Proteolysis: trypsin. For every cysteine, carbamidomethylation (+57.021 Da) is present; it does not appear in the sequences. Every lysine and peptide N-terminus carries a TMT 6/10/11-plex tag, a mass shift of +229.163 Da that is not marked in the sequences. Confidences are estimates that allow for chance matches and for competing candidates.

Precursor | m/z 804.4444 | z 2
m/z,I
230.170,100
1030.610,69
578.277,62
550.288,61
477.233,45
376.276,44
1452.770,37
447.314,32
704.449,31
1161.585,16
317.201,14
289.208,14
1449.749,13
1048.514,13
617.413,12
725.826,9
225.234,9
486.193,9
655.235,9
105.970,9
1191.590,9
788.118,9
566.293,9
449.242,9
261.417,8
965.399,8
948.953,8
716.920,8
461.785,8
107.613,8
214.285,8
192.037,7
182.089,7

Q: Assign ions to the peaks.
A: {"whole tag": 230.170, "y8": 1030.610, "b3": 578.277, "a3": 550.288, "b2": 477.233, "y1": 376.276, "y2": 447.314, "y5": 704.449, "b9": 1161.585, "b1": 317.201, "a1": 289.208, "y4": 617.413, "a2": 449.242}

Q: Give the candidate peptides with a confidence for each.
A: SCTPQTSGLAK (confidence 99%)